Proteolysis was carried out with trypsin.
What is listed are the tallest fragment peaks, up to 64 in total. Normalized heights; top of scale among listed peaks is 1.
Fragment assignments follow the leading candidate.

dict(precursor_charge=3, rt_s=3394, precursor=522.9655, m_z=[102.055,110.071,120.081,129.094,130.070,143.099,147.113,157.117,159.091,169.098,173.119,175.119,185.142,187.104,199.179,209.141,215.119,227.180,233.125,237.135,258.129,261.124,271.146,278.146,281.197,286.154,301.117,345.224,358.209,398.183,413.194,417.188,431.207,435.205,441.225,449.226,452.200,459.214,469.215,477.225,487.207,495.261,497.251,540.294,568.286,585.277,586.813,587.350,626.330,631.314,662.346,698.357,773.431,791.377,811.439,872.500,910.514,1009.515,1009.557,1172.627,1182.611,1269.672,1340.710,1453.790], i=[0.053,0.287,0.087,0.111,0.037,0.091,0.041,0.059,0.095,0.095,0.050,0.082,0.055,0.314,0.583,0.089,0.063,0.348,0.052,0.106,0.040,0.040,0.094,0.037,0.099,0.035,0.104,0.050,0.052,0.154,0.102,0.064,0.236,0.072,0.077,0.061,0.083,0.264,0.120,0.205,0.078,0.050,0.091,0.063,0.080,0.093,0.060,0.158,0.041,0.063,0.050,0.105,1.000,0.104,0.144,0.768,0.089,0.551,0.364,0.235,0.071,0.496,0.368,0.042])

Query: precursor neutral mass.
From (m/z − 1.00728) × 3 we get 1565.875 Da.

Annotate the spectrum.
m/z 175.119: y1+ +R
m/z 345.224: y3+ +LG
m/z 587.350: y5+ +EI
m/z 773.431: y6+ +W
m/z 872.500: y7+ +V
m/z 1009.557: y8+ +H
m/z 1172.627: y9+ +Y
m/z 586.813: y9++
m/z 1269.672: y10+ +P
m/z 1340.710: y11+ +A
m/z 1453.790: y12+ +L
m/z 626.330: y10-H2O++
m/z 662.346: y11-NH3++
m/z 199.179: a2+
m/z 169.098: int AP
m/z 209.141: int HV-CO
m/z 237.135: int HV
m/z 261.124: int PY
m/z 286.154: int VW
m/z 398.183: int PYH
m/z 497.251: int PYHV
m/z 102.055: imm. E
m/z 110.071: imm. H
m/z 159.091: imm. W

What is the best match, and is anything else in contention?
ILAPYHVWEILGR (confident)

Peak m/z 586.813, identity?
The peak at m/z 586.813 is the ion y9++, which here means the last 9 residues (YHVWEILGR), charge 2+.

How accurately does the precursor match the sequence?
m/z (calc) = 522.9646; error = +1.8 ppm.

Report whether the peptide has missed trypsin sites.
No, none.

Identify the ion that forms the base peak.
That peak, m/z 773.431, is y6+: the last 6 residues (WEILGR), charge 1+.